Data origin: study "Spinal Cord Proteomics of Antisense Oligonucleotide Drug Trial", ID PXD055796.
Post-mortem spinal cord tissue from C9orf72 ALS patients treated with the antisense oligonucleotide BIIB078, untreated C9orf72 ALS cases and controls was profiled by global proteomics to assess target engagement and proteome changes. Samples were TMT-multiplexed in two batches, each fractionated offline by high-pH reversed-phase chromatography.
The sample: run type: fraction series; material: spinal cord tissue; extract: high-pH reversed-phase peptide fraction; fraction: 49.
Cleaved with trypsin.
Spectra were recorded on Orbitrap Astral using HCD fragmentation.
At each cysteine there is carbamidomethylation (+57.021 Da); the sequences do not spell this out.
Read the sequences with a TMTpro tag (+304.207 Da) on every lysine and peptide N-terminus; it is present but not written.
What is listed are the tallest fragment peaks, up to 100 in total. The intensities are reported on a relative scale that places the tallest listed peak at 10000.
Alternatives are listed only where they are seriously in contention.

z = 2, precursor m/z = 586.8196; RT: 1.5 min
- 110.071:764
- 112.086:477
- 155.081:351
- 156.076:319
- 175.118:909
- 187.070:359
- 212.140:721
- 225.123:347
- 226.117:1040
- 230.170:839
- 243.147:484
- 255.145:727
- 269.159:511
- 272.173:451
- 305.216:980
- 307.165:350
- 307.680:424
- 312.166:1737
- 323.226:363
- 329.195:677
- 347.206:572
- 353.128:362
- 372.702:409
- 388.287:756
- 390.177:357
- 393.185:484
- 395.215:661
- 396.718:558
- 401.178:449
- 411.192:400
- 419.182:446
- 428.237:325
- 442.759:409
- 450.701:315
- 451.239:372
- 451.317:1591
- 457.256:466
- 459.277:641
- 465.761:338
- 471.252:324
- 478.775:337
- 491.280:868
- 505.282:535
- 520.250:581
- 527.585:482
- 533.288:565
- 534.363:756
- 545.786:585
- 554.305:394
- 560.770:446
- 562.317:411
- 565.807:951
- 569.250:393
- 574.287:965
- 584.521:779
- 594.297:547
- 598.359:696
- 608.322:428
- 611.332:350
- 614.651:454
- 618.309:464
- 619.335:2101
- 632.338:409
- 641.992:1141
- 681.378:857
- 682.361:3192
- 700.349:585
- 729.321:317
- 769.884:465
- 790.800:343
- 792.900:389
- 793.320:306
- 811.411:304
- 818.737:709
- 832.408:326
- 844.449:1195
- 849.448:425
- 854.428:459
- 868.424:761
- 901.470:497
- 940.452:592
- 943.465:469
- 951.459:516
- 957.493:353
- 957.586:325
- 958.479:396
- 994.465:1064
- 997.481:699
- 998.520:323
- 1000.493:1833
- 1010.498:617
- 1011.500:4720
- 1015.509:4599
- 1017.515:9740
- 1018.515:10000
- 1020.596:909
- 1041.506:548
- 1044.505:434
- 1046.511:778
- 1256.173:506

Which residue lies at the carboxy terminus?
Arginine, i.e. R.

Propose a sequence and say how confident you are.
#1 GEAGPQGPR - high

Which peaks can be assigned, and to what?
112.086	imm. R-NH3
175.118	y_1
255.145	y_2-NH3
272.173	y_2
305.216	whole tag
312.166	y_3-NH3
329.195	y_3
457.256	y_4
491.280	b_2
554.305	y_5
562.317	b_3
594.297	y_6-NH3
611.332	y_6
619.335	b_4
682.361	y_7
811.411	y_8
844.449	b_6
901.470	b_7
998.520	b_8

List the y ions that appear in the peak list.
y1, y2, y3, y4, y5, y6, y7 and y8.